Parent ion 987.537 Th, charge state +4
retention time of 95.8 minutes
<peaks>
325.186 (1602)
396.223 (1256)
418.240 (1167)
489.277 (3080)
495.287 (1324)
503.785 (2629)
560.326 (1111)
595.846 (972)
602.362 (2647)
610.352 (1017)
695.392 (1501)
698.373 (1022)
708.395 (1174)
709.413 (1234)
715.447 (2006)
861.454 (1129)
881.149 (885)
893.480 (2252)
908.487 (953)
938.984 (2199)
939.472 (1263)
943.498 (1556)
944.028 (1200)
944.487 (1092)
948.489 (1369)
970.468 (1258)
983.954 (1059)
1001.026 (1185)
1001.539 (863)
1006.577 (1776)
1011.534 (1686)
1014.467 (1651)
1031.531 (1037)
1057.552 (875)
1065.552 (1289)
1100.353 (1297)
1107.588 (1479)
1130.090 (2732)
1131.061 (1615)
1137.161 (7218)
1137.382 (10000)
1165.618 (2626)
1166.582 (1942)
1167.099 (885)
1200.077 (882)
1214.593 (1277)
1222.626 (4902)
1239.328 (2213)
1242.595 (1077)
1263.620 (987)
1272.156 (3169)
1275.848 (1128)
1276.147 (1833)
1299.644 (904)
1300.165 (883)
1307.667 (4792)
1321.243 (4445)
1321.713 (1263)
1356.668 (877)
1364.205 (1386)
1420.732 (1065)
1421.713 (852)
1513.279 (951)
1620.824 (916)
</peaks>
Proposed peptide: ITPVQAVNVGQLLAVNAEEDAWLRAQVISTEENKIK
Posterior probability: 90%
Chemical formula: C174H288N48O56
Monoisotopic mass: 3946.1164 Da
Explained intensity: 32%
Cleavages seen: 14 of 35
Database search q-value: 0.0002
Source protein: Tudor domain-containing protein 7 (TDRD7, Q8NHU6)
Organism: Homo sapiens
Order not shown by the fragments: I1-A6, N8-V9, G10-Q11, D20-I28, T30-K36
Interpreted peaks:
int. PVQ: 325.186
int. PVQA: 396.223
int. PVQAV: 495.287
b6: 610.352
b7: 709.413
y7: 861.454
y8: 948.489
y17^2+: 1001.026
y18^2+: 1065.552
b11: 1107.588
y19^2+: 1130.090
y20^2+: 1165.618
y21^2+: 1222.626
y22-NH3^2+: 1263.620
y22^2+: 1272.156
y23^2+: 1307.667
b25-NH3^2+: 1321.713
y24^2+: 1364.205
y25^2+: 1420.732
y27^2+: 1513.279

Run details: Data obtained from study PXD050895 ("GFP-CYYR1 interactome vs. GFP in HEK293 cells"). Species: Homo sapiens. Sample conditions: strain: HEK293; material: cell lysate; extract: GFP-Trap affinity pull-down. The protein sample was treated with trypsin for digestion. Acquisition details: instrument Q Exactive HF-X, fragmentation HCD.